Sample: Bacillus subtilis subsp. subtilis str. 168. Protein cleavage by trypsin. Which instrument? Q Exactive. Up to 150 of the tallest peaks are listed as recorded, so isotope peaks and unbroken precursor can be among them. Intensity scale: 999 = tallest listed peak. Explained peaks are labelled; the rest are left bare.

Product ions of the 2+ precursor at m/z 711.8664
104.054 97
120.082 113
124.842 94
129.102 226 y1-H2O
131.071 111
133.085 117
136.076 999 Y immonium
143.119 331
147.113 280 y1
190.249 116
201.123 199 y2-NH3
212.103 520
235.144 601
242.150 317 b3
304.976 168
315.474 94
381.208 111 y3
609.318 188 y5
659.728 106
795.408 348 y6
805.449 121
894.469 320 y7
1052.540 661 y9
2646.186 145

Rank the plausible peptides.
AGLESAVWDIYAK
Estimated probability: 99%
Competing matches: none